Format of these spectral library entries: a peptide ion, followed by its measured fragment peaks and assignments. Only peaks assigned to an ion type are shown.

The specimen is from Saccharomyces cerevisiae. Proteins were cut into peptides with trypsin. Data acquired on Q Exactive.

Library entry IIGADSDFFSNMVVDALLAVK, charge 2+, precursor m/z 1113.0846
199.1791[999] <a2>
227.1736[357] <b2>
244.0915[141] <int(GAD)>
246.1806[144] <y2>
284.1949[525] <b3>
300.1554[77] <int(DAL)>
317.2162[384] <y3>
318.0917[110] <int(DSD)>
350.1339[90] <int(SDF)>
355.2326[95] <b4>
357.1741[294] <int(IGAD)>
430.2999[429] <y4>
470.2574[109] <b5>
543.3843[152] <y5>
614.4183[305] <y6>
672.3170[85] <b7>
729.4470[425] <y7>
828.5159[514] <y8>
927.5777[363] <y9>
1058.6154[282] <y10>
1172.6627[311] <y11>
1259.7067[935] <y12>
1389.7473[92] <y13-NH3>
1406.7729[581] <y13>
1553.8219[295] <y14>
1998.9706[97] <y19>
1999.9854[142] <y19 isotope>
Probability correct: 99%